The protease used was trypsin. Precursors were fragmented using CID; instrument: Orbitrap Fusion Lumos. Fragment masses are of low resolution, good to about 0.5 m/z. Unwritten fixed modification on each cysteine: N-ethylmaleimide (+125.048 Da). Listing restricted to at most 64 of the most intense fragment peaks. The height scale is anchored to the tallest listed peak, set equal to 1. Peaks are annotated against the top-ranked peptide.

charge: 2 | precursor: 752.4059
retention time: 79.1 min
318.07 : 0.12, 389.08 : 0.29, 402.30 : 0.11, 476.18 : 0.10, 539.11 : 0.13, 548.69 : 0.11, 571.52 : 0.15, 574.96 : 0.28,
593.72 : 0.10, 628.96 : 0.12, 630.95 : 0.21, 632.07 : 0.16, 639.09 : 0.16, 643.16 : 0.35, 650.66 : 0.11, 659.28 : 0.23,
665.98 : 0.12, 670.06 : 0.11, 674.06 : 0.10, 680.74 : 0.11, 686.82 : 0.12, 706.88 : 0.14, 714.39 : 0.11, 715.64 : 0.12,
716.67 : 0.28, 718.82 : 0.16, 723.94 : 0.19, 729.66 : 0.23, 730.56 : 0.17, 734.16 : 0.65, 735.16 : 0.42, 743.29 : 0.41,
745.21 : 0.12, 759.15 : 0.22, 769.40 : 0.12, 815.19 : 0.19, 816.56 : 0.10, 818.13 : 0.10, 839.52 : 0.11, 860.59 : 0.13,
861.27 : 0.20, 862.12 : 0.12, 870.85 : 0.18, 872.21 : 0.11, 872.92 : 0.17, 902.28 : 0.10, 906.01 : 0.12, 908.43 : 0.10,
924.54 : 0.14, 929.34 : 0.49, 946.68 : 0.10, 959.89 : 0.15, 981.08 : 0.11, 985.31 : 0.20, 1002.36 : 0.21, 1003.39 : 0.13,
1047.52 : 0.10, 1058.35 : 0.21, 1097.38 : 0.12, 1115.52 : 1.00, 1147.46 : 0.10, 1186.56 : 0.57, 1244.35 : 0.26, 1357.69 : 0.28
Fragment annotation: y6 759.15, y7 872.21, y8 929.34, y9 1058.35, y10 1115.52, y11 1186.56, y11(2+) 593.72, y12(2+) 643.16, b3 318.07, b6 574.96, b8 745.21, b10 1002.36, b12 1244.35, b13 1357.69, b10-NH3 985.31, b4 or y3 389.08, b11-H2O or y10-H2O 1097.38, p-H2O(2+) 743.29, b10 isotope 1003.39
Candidate: AFVAGEGLQEIELK
Certainty: confident
Other candidates: nothing close
Mods: none; Precursor error: -0.5 ppm; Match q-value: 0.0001; Precursor neutral mass: 1502.797 Da